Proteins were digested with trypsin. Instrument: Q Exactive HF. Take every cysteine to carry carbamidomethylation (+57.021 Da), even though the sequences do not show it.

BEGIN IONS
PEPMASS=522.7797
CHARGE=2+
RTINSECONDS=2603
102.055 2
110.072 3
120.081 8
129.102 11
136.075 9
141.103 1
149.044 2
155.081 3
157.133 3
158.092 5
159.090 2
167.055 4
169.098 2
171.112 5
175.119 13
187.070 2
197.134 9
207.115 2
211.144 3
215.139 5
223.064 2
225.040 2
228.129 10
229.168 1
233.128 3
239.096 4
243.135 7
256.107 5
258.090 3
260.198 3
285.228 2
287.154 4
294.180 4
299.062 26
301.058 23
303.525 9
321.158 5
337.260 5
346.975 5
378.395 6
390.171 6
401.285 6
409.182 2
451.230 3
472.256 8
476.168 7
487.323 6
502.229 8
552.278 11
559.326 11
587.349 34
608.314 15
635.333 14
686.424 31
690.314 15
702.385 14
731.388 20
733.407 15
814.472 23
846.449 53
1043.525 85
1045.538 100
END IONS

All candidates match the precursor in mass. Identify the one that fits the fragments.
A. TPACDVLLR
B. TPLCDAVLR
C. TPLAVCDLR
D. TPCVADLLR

D
Matched ions (b and y): 4 for A, 3 for B, 3 for C and 7 for D.

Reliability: confident, 99%
Identified fragments: 175.119 [y_1]; 401.285 [y_3]; 587.349 [y_5]; 294.180 [y_5(2+)]; 686.424 [y_6]; 846.449 [y_7]; 472.256 [y_8(2+)]; 158.092 [y_1-NH3]; 171.112 [a_2]